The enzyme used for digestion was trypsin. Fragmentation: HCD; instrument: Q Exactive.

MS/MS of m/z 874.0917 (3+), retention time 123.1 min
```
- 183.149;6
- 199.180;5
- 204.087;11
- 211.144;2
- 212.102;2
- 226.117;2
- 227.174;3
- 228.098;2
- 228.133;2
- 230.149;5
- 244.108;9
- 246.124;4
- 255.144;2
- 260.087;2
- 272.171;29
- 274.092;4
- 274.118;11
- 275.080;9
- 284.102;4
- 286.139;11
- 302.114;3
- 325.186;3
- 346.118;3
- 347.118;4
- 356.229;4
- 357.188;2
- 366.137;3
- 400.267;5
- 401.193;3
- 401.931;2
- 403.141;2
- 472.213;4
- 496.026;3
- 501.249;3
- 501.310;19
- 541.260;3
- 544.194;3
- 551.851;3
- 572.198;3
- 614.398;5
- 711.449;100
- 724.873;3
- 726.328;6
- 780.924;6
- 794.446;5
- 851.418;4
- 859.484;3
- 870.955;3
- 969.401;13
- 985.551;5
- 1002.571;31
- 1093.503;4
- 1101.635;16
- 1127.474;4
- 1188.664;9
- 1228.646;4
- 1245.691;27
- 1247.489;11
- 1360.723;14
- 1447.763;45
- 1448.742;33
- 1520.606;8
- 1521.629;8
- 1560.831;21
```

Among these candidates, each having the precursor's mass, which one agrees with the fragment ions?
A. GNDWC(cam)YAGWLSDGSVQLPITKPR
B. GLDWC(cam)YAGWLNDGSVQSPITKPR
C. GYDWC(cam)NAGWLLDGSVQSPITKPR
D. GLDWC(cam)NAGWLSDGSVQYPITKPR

Which one? D, GLDWC(cam)NAGWLSDGSVQYPITKPR. Compare the matched b and y ions: 6 for A, 8 for B, 6 for C and 16 for D.

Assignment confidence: 0.99
Interpreted peaks: 272.17 = y2; 400.27 = y3; 501.31 = y4; 614.40 = y5; 711.45 = y6; 356.23 = y6 2+; 1002.57 = y8; 1101.64 = y9; 1188.66 = y10; 1245.69 = y11; 1360.72 = y12; 1447.76 = y13; 1560.83 = y14; 780.92 = y14 2+; 286.14 = b3; 472.21 = b4; 255.14 = y2-NH3; 985.55 = y8-NH3; 1228.65 = y11-NH3; 183.15 = internal PI-CO; 211.14 = internal PI; 228.13 = internal VQ; 230.15 = internal TK; 244.11 = internal GW; 260.09 = internal SDG; 274.12 = internal DW-CO; 275.08 = internal C(cam)N; 302.11 = internal DW; 346.12 = internal C(cam)NA; 347.12 = internal WC(cam); 357.19 = internal GWL; 403.14 = internal C(cam)NAG